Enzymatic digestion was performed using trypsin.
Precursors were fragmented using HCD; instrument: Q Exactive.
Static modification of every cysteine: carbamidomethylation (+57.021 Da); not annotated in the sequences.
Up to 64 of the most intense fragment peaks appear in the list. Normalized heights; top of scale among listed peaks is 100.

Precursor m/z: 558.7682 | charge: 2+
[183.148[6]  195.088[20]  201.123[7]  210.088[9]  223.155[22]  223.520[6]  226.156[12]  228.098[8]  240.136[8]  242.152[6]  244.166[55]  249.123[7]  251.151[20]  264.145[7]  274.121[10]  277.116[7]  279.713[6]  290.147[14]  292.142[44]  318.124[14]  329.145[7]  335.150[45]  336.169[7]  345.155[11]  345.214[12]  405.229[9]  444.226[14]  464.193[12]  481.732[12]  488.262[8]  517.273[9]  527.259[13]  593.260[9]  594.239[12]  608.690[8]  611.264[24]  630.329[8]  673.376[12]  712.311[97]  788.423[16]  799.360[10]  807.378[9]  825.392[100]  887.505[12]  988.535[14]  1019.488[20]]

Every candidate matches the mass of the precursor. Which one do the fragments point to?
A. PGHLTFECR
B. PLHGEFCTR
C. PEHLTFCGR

A: PGHLTFECR. Matching b and y ions: 9 for A, 4 for B and 1 for C.

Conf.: very high
Matched peaks:
- 825.392: y6
- 712.311: y5
- 335.150: y2
- 292.142: b3
- 611.264: y4
- 223.155: int. HL-CO
- 251.151: int. HL
- 195.088: int. GH
- 1019.488: y8
- 318.124: y2-NH3
- 594.239: y4-NH3
- 464.193: y3
- 481.732: y7 2+
- 405.229: b4
- 807.378: y6-H2O
- 593.260: y4-H2O
- 488.262: b5-H2O
- 249.123: int. TF
- 264.145: a3